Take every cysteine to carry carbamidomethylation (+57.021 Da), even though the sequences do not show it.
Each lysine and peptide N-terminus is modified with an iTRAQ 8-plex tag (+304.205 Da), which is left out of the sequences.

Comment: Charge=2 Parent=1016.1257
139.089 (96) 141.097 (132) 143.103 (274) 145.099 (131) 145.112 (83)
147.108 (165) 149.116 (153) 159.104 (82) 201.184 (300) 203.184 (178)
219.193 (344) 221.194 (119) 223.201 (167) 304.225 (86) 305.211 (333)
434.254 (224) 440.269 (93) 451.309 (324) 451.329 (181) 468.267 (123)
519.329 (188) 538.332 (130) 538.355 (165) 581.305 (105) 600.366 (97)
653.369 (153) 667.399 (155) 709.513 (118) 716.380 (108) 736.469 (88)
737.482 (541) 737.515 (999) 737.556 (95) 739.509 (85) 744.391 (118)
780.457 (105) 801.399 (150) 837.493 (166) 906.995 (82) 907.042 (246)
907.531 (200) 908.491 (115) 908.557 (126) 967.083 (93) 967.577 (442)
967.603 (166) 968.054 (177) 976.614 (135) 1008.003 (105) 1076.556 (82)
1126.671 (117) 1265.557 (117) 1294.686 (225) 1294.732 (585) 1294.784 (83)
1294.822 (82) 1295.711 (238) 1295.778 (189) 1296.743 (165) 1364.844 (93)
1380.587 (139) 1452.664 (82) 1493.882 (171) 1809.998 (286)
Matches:
- KPAAFAGIESK (prob. 90%)
PTMs: only the fixed ones; Molecular formula: C72[13C]21H155N22[15N]3O24; Calculated monoisotopic mass: 2030.2292 Da; Backbone bonds with an ion: 4 of 10; Precursor neutral mass: 2030.237 Da; Residues whose order the peaks leave open: P2-A6, G7-I8, S10-K11
Annotated peaks:
139.089 (96)[n/a] 141.097 (132)[n/a] 143.103 (274)[n/a] 145.099 (131)[n/a] 145.112 (83)[n/a]
147.108 (165)[n/a] 149.116 (153)[n/a] 159.104 (82)[n/a] 201.184 (300)[n/a] 203.184 (178)[n/a]
219.193 (344)[n/a] 221.194 (119)[n/a] 223.201 (167)[n/a] 304.225 (86)[n/a] 305.211 (333)[whole tag]
434.254 (224)[n/a] 440.269 (93)[n/a] 451.309 (324)[n/a] 451.329 (181)[n/a] 468.267 (123)[n/a]
519.329 (188)[n/a] 538.332 (130)[n/a] 538.355 (165)[y2] 581.305 (105)[n/a] 600.366 (97)[n/a]
653.369 (153)[n/a] 667.399 (155)[y3] 709.513 (118)[a1] 716.380 (108)[n/a] 736.469 (88)[n/a]
737.482 (541)[n/a] 737.515 (999)[b1] 737.556 (95)[n/a] 739.509 (85)[n/a] 744.391 (118)[n/a]
780.457 (105)[n/a] 801.399 (150)[n/a] 837.493 (166)[y5] 906.995 (82)[n/a] 907.042 (246)[n/a]
907.531 (200)[n/a] 908.491 (115)[n/a] 908.557 (126)[n/a] 967.083 (93)[n/a] 967.577 (442)[n/a]
967.603 (166)[n/a] 968.054 (177)[n/a] 976.614 (135)[n/a] 1008.003 (105)[n/a] 1076.556 (82)[n/a]
1126.671 (117)[n/a] 1265.557 (117)[n/a] 1294.686 (225)[n/a] 1294.732 (585)[y10] 1294.784 (83)[n/a]
1294.822 (82)[n/a] 1295.711 (238)[n/a] 1295.778 (189)[n/a] 1296.743 (165)[n/a] 1364.844 (93)[b8]
1380.587 (139)[n/a] 1452.664 (82)[n/a] 1493.882 (171)[b9] 1809.998 (286)[n/a]

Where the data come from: The sample comes from Arachis hypogaea. Sample details: run type: fraction series; material: shell; extract: high-pH reversed-phase peptide fraction; itraq channels: mixed treatment conditions. The digesting enzyme was trypsin. The instrument in this experiment was TripleTOF 5600.